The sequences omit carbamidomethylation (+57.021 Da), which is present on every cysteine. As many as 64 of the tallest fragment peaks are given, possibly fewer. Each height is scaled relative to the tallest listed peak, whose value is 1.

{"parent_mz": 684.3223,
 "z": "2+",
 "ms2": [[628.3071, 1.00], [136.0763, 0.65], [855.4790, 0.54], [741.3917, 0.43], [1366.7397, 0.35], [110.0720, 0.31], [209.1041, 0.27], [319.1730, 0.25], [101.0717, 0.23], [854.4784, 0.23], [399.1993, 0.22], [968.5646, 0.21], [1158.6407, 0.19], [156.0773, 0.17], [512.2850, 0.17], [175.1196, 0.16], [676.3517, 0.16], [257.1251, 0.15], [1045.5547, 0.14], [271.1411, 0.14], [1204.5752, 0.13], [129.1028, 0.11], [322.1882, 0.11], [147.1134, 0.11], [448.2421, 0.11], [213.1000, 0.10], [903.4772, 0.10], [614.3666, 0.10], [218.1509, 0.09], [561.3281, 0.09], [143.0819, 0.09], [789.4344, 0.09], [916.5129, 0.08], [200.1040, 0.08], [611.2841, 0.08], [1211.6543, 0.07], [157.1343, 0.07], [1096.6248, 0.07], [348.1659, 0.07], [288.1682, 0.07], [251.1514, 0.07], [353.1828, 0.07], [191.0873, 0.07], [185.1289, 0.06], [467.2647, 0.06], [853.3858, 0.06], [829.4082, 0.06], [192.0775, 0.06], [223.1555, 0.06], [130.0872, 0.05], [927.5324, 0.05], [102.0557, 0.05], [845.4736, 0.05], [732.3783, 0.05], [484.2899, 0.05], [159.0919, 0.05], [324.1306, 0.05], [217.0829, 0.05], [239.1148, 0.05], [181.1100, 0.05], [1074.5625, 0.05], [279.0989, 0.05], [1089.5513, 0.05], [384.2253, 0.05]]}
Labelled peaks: {"102.06": "E immonium", "129.10": "y1-H2O", "130.09": "y1-NH3", "136.08": "Y immonium", "147.11": "y1", "218.15": "y2", "279.10": "b2", "448.24": "y4", "561.33": "y5", "676.35": "y6", "789.43": "y7", "903.48": "y8", "1089.55": "y10", "1204.58": "y11"}
Suggested sequence: YN[Deamidated]GENLDLTEAK
Estimated confidence: 0.98
Mods: deamidation on N2
Elemental formula: C58H90N14O24
Error: +3.5 ppm
Cleavages seen: 9 of 11
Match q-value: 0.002
From protein: D,D-dipeptide-binding periplasmic protein DdpA (ddpA1, A0ABY3YYQ5)
Protein positions: 389-400
Protein's organism: Streptomyces rimosus
Residues the ladder does not order: G3-E4, T9-E10

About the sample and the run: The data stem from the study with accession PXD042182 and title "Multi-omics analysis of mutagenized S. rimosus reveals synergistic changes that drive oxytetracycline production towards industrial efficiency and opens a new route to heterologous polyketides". Biological source: Streptomyces rimosus subsp. rimosus. The peptides result from digestion with trypsin. Data acquired on Q Exactive HF. Fragment peaks have been charge-reduced to 1+ wherever their charge could be determined.